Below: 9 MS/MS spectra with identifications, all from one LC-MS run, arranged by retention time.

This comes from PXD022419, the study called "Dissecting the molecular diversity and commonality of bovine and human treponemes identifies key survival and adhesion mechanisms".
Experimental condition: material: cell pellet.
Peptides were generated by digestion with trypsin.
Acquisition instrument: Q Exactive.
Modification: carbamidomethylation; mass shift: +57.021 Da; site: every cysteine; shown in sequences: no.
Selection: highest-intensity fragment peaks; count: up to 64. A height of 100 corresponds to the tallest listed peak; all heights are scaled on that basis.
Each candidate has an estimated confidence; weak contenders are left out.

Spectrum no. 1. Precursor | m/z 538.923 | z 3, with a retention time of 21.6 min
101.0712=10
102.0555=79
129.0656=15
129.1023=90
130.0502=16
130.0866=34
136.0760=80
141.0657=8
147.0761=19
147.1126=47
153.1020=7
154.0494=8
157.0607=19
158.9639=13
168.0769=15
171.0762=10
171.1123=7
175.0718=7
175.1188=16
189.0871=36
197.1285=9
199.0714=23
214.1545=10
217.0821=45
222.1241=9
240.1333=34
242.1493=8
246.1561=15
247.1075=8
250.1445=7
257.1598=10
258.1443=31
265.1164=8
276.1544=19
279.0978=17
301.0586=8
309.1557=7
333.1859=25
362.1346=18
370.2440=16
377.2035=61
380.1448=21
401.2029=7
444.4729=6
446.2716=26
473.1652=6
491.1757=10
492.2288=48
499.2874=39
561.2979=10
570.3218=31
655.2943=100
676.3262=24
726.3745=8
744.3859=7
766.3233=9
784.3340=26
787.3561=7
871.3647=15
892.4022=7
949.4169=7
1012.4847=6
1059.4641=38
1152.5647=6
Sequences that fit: {"KQIEASSSEYDTEK": "secure"}
Fragment matches:
  101.0712 immonium Q
  102.0555 immonium E
  129.1023 y1-H2O
  130.0866 y1-NH3
  136.0760 immonium Y
  147.0761 int. SS-CO
  147.1126 y1
  157.0607 int. SS-H2O
  175.0718 int. SS
  189.0871 int. SE-CO
  199.0714 int. SE-H2O
  214.1545 int. QI-CO
  217.0821 int. SE
  240.1333 b2-NH3
  242.1493 int. QI
  250.1445 b4++
  257.1598 b2
  258.1443 y2-H2O
  276.1544 y2
  279.0978 int. YD
  362.1346 int. SEY-H2O
  370.2440 b3
  377.2035 y3
  380.1448 int. SEY
  401.2029 int. IEAS
  492.2288 y4
  499.2874 b4
  570.3218 b5
  655.2943 y5
  726.3745 b7-H2O
  744.3859 b7
  766.3233 y6-H2O
  784.3340 y6
  871.3647 y7
Probable second peptide in the scan: QGSEDDLSAR, charge 2, m/z 539.25; its peaks: y1 175.1188, y2 246.1561, y3 333.1859, y4 446.2716, y5 561.2979, y6 676.3262, y8 892.4022, y9 949.4169

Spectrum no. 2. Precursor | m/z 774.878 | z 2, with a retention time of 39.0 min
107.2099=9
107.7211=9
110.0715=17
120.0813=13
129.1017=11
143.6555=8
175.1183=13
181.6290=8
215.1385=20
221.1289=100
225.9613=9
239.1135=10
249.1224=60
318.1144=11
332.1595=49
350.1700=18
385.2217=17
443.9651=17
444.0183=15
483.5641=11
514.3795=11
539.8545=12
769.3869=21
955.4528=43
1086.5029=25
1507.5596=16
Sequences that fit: {"TFTLMGEAGAGQHTK": "probable"}
Fragment matches:
  110.0715 immonium H
  120.0813 immonium F
  129.1017 y1-H2O
  215.1385 int. TL
  221.1289 a2
  239.1135 int. HT
  249.1224 b2
  332.1595 b3-H2O
  350.1700 b3
  385.2217 y3
  769.3869 y8
  955.4528 y10
  1086.5029 y11

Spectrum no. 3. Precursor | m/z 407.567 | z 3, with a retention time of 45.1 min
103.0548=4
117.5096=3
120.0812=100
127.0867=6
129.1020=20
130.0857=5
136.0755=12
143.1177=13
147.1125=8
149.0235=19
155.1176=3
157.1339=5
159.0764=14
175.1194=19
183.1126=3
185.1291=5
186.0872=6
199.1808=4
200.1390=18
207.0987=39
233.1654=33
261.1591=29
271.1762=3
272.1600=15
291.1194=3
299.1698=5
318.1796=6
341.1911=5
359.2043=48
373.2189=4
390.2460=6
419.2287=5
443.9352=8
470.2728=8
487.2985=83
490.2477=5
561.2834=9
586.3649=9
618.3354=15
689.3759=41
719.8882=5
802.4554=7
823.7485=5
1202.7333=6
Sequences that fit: {"TGLFIAMPSRK": "secure"}
Fragment matches:
  120.0812 immonium F
  129.1020 y1-H2O
  130.0857 y1-NH3
  147.1125 y1
  157.1339 int. IA-CO
  159.0764 b2
  185.1291 int. IA
  233.1654 int. LF-CO
  261.1591 int. LF
  272.1600 b3
  318.1796 int. GLF
  341.1911 int. PSR
  373.2189 y3-NH3
  390.2460 y3
  419.2287 b4
  470.2728 y4-NH3
  487.2985 y4
  618.3354 y5
  689.3759 y6
  802.4554 y7

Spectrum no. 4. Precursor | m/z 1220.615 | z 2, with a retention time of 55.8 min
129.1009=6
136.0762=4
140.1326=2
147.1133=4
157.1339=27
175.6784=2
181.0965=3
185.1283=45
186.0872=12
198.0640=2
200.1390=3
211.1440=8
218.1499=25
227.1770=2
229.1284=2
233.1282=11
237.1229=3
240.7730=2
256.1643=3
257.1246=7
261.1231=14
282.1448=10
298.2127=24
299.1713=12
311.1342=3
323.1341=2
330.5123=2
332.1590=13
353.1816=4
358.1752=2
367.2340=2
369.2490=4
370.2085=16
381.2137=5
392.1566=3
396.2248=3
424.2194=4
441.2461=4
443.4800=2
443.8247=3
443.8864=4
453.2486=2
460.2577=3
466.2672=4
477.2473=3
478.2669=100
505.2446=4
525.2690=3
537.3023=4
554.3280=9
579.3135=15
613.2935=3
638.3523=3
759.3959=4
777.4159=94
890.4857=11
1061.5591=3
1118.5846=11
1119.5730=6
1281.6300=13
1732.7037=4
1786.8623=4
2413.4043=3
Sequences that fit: {"AIIANATGCSSIYGGNLPTTPYAK": "secure"}
Fragment matches:
  129.1009 y1-H2O
  136.0762 immonium Y
  147.1133 y1
  157.1339 a2
  185.1283 b2
  186.0872 int. AN
  200.1390 y2-H2O
  211.1440 int. LP
  218.1499 y2
  227.1770 int. II
  233.1282 int. PY-CO
  257.1246 int. ANA
  261.1231 int. PY
  298.2127 b3
  299.1713 int. IAN
  332.1590 int. PYA
  369.2490 b4
  370.2085 int. IANA
  381.2137 y3
  392.1566 int. YGGN
  460.2577 y4-H2O
  466.2672 b5-NH3
  478.2669 y4
  537.3023 b6-NH3
  554.3280 b6
  579.3135 y5
  638.3523 b7-NH3
  759.3959 y7-H2O
  777.4159 y7
  1061.5591 y10
  1118.5846 y11

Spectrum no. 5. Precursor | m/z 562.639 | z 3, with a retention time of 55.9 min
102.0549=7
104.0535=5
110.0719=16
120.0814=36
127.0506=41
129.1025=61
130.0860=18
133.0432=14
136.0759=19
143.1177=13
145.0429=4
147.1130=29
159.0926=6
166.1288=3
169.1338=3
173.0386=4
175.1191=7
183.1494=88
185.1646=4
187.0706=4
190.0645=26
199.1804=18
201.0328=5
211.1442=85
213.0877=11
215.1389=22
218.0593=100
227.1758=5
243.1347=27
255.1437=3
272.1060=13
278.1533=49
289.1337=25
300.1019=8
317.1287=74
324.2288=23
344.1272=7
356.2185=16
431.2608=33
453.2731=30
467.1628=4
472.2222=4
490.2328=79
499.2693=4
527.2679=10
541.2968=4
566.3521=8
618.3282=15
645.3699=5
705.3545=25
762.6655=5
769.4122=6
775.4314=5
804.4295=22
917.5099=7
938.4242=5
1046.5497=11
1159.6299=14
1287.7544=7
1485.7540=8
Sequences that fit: {"CGVPLIEIVSKPDMK": "secure"}
Fragment matches:
  102.0549 immonium E
  104.0535 immonium M
  129.1025 y1-H2O
  130.0860 y1-NH3
  133.0432 a1
  147.1130 y1
  183.1494 int. PL-CO
  190.0645 a2
  199.1804 int. LI-CO
  211.1442 int. PL
  213.0877 int. PD
  215.1389 int. IE-CO
  218.0593 b2
  227.1758 int. LI
  243.1347 int. IE
  278.1533 y2
  289.1337 a3
  317.1287 b3
  324.2288 int. PLI
  344.1272 int. PDM
  356.2185 int. LIE
  453.2731 int. PLIE
  472.2222 y4-H2O
  490.2328 y4
  499.2693 a5
  527.2679 b5
  566.3521 int. PLIEI
  618.3282 y5
  705.3545 y6
  804.4295 y7
  917.5099 y8
  1046.5497 y9
  1159.6299 y10

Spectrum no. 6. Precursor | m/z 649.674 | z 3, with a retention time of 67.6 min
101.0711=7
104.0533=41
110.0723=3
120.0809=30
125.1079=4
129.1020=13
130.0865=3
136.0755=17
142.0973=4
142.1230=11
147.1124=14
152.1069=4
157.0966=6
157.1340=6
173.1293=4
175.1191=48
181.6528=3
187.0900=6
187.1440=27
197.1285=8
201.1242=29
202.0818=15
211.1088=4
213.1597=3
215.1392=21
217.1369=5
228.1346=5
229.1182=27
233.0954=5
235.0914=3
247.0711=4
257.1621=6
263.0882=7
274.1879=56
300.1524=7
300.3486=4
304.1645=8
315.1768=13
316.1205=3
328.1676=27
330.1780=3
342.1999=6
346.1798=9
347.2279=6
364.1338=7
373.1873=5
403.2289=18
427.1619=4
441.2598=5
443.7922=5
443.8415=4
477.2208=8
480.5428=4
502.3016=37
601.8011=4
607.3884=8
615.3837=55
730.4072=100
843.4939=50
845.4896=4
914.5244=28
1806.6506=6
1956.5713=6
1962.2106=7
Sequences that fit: {"LTMMLNSNQALDIVEVR": "secure"}
Fragment matches:
  101.0711 immonium Q
  104.0533 immonium M
  175.1191 y1
  187.1440 a2
  197.1285 b2-H2O
  201.1242 int. LD-CO
  202.0818 int. NS
  213.1597 int. IV
  215.1392 b2
  228.1346 int. LN
  229.1182 int. LD
  233.0954 int. TM
  235.0914 int. MM-CO
  257.1621 y2-NH3
  263.0882 int. MM
  274.1879 y2
  328.1676 b3-H2O
  342.1999 int. LDI
  346.1798 b3
  364.1338 int. TMM
  403.2289 y3
  477.2208 b4
  502.3016 y4
  615.3837 y5
  730.4072 y6
  843.4939 y7
  914.5244 y8

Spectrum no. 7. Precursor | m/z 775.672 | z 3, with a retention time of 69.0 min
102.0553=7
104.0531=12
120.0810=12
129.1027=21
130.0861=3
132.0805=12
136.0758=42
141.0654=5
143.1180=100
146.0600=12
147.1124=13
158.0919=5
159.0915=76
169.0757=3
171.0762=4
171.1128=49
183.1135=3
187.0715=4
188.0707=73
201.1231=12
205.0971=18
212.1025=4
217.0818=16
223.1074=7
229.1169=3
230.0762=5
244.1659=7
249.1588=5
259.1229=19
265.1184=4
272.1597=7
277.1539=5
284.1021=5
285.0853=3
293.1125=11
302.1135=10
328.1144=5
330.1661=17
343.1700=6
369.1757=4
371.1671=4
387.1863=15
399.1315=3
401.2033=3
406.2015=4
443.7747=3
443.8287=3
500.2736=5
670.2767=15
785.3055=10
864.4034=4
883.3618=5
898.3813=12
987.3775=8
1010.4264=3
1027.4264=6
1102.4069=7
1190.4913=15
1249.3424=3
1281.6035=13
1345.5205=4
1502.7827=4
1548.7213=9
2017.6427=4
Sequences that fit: {"AVTDLYEIDARDPDDMADNW": "probable"}
Fragment matches:
  102.0553 immonium E
  104.0531 immonium M
  136.0758 immonium Y
  143.1180 a2
  159.0915 immonium W
  171.1128 b2
  183.1135 int. VT-H2O
  187.0715 int. DA
  201.1231 int. VT
  205.0971 y1
  217.0818 int. TD
  229.1169 int. DL
  230.0762 int. DN
  244.1659 a3
  249.1588 int. LY-CO
  265.1184 int. YE-CO
  272.1597 b3
  277.1539 int. LY
  293.1125 int. YE
  302.1135 y2-NH3
  328.1144 int. DPD
  330.1661 int. TDL
  343.1700 int. DAR
  369.1757 b4-H2O
  387.1863 b4
  500.2736 b5
  1027.4264 y17++

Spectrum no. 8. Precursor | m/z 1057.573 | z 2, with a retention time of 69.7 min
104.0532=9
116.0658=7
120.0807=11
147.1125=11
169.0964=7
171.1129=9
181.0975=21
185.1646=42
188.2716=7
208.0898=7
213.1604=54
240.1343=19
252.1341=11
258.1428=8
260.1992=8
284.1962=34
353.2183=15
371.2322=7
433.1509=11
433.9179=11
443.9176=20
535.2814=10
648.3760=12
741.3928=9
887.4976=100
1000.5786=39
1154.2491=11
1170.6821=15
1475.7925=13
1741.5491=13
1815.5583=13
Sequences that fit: {"IVASPTAGSCGILPAALGSMIK": "probable"}
Fragment matches:
  104.0532 immonium M
  147.1125 y1
  169.0964 int. PA
  171.1129 int. VA
  185.1646 a2
  213.1604 b2
  240.1343 int. PAA
  258.1428 int. VAS
  260.1992 y2
  284.1962 b3
  353.2183 b4-H2O
  371.2322 b4
  535.2814 y5
  648.3760 y6
  887.4976 y9
  1000.5786 y10
  1170.6821 y12

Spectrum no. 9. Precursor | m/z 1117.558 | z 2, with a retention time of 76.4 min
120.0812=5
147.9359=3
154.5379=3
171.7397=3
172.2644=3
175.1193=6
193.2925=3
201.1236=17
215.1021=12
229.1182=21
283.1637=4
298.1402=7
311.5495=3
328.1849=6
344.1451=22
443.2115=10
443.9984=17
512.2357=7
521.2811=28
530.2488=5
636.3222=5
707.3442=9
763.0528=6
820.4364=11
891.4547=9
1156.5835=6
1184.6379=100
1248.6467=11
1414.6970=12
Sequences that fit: {"VDIDLSIDDPM[+15.9949]LALADQFAR": "secure"}
Fragment matches:
  120.0812 immonium F
  175.1193 y1
  215.1021 b2
  328.1849 b3
  344.1451 int. DID
  443.2115 b4
  521.2811 y4
  636.3222 y5
  707.3442 y6
  820.4364 y7
  891.4547 y8
  1184.6379 y11-CH4SO
  1248.6467 y11
  1414.6970 b13